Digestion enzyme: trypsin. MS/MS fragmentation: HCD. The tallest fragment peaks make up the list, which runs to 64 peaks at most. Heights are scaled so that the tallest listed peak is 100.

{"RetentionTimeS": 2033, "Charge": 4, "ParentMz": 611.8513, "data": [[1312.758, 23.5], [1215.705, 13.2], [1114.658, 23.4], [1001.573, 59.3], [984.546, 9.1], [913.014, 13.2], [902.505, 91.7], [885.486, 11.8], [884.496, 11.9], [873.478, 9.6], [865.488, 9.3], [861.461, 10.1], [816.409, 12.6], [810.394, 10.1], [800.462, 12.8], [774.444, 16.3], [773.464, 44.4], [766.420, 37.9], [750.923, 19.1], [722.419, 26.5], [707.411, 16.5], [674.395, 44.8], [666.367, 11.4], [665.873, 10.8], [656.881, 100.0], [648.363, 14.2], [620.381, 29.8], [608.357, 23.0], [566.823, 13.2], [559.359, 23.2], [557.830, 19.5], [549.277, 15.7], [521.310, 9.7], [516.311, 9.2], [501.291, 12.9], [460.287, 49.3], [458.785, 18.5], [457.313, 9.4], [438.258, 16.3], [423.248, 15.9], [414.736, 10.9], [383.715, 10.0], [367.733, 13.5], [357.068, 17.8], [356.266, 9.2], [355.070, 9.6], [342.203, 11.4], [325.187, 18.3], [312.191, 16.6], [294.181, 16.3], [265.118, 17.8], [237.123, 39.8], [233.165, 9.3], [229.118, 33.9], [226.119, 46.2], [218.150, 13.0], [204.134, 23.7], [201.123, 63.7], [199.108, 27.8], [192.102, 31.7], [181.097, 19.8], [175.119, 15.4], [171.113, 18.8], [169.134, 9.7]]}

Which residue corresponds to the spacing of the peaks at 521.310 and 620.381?
A gap of 99.071 fits valine (V), residue mass 99.068.

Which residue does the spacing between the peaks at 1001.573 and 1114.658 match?
That is a gap of 113.085, so it matches leucine or isoleucine (L/I) (residue mass 113.084).

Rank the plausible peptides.
YTKKVPQVSTPTLVEVSRNLGK - very strong, 99%

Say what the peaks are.
656.881 -> y12^2, 902.505 -> y8, 201.123 -> internal VE-CO, 1001.573 -> y9, 226.119 -> internal PQ, 674.395 -> y6, 773.464 -> y7, 237.123 -> a2, 229.118 -> internal VE, 620.381 -> b5, 199.108 -> internal TP, 722.419 -> b13^2, 204.134 -> y2, 1312.758 -> y12, 1114.658 -> y10, 608.357 -> y11^2, 181.097 -> internal TP-H2O, 557.830 -> y10^2, 750.923 -> y14^2, 171.113 -> internal LG, 325.187 -> internal VPQ, 265.118 -> b2, 312.191 -> internal PTL, 707.411 -> y13^2, 294.181 -> y5^2, 438.258 -> y12^3, 423.248 -> b7^2, 913.014 -> y17^2, 1215.705 -> y11, 566.823 -> b10^2, 501.291 -> y9^2, 800.462 -> y15^2, 884.496 -> y8-H2O, 885.486 -> y8-NH3, 342.203 -> internal LVE, 414.736 -> b7-NH3^2, 665.873 -> b12^2, 521.310 -> b4, 457.313 -> internal TKKV, 356.266 -> internal KKV, 984.546 -> y9-NH3

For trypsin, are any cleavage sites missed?
The number of missed sites is 3: after K3, K4 and R18.